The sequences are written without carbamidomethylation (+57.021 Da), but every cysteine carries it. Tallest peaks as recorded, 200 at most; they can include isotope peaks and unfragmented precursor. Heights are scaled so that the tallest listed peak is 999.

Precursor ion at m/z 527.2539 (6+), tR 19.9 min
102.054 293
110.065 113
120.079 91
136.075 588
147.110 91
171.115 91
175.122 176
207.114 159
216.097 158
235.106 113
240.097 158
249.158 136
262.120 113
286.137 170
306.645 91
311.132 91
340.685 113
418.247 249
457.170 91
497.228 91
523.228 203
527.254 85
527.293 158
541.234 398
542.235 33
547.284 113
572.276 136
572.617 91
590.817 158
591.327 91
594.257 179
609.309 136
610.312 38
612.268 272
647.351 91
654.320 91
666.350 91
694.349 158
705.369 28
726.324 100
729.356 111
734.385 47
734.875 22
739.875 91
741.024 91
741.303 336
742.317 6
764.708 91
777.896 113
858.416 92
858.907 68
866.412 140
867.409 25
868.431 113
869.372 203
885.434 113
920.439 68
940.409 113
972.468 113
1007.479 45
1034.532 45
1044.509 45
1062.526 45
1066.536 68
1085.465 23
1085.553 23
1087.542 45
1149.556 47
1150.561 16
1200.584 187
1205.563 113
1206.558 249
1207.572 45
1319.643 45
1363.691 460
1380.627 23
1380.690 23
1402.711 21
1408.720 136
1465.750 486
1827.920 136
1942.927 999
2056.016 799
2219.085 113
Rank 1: THSNTAEQAYLDLCSHIITHGEHRPDR - firm, 98%
Formula: C132H204N44O45S | Monoisotopic mass: 3157.4748 Da | Precursor mass error: +1.6 ppm | Intensity explained: 51% | Backbone bonds with an ion: 14 of 26 | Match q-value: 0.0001 | Observed mass: 3157.480 Da
Fragment ions: 340.685 y(5)++, 866.412 y(7) +GE, 609.309 y(10)++ +ITH, 734.385 y(12)++ +HI, 777.896 y(13)++ +S, 572.276 y(14)+++ +C, 1827.920 y(15) +L, 1942.927 y(16) +D, 2056.016 y(17) +L, 2219.085 y(18) +Y, 541.234 b(5), 612.268 b(6) +A, 306.645 b(6)++, 741.303 b(7) +E, 869.372 b(8) +Q, 940.409 b(9) +A, 1200.584 y(10)-NH3, 523.228 b(5)-H2O, 262.120 b(5)-H2O++, 594.257 b(6)-H2O, 1085.465 b(10)-H2O, 527.254 p^6, 207.114 int(AY-CO), 235.106 int(AY), 102.054 immonium E, 136.075 immonium Y, 542.235 b(5) M+1, 867.409 y(7) M+1
Probable co-eluting peptide: TNEGVREVFEAATR [z=3] - 216.097 b(2), 547.284 y(5), 694.349 y(6), 885.434 b(8), 1363.691 y(12)

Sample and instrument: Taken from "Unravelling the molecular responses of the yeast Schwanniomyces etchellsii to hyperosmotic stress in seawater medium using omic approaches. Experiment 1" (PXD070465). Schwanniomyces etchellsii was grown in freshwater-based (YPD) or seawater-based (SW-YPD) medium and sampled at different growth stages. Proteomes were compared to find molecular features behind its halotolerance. The sample: organism: Schwanniomyces etchellsii; strain: CECT 11406; material: yeast cells. The protease used was trypsin. Spectra were acquired on TripleTOF 6600+.